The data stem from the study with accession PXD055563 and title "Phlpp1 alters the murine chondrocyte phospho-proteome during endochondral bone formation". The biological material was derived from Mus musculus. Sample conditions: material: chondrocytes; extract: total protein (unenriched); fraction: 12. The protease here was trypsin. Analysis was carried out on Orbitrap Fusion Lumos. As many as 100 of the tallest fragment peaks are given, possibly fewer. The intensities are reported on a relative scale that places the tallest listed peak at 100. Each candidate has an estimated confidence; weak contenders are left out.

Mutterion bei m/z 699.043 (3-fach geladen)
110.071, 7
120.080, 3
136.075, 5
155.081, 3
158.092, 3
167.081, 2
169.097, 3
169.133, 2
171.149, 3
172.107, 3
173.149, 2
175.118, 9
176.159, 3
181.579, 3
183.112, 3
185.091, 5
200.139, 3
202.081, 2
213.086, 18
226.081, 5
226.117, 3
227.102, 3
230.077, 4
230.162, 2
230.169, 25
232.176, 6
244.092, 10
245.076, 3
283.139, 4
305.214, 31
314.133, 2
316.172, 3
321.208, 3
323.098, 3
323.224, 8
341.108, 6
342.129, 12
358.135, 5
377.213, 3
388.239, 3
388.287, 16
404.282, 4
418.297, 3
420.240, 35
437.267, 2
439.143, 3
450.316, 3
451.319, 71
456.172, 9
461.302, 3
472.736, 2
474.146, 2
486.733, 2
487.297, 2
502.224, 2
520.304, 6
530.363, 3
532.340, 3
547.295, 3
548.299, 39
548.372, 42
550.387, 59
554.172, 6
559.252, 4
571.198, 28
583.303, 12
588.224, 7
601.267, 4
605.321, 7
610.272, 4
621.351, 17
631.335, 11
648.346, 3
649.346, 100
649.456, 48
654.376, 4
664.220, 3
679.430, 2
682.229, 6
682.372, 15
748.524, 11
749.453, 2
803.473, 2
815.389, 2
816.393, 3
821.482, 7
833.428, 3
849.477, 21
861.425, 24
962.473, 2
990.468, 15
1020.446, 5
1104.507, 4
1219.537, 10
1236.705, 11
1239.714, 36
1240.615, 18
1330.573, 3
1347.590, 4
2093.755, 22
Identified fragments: 451.319 (y1 +K[+304.2071]), 550.387 (y2 +V), 649.456 (y3 +V), 748.524 (y4 +V), 420.240 (b1 +[+304.2071]-D), 548.299 (b2 +Q), 649.346 (b3 +T), 861.425 (b5 +PD), 990.468 (b6 +E), 1104.507 (b7 +N), 1219.537 (b8 +D), 1347.590 (b9 +Q), 631.335 (b3-H2O), 1330.573 (b9-NH3), 520.304 (a2), 621.351 (a3), 833.428 (a5), 962.473 (a6), 185.091 (int. PD-CO), 202.081 (int. ND-CO), 213.086 (int. PD), 226.081 (int. EN-H2O), 230.077 (int. ND), 244.092 (int. EN), 245.076 (int. DE), 314.133 (int. TPD), 342.129 (int. PDE), 358.135 (int. NDQ), 456.172 (int. PDEN), 474.146 (int. DEND), 571.198 (int. PDEND), 305.214 (whole tag)
Possible identities:
1. [+304.2071]-DQTPDENDQVVVK[+304.2071]	99%
Share of listed intensity explained: 58% | Bonds covered: 11 of 12 | Protein match: Insulin-like growth factor 2 mRNA-binding protein 3 (Igf2bp3, Q9CPN8) | Species: Mus musculus | Neutral mass: 2094.107 Da | Order not fixed by the main ion series: P4-D5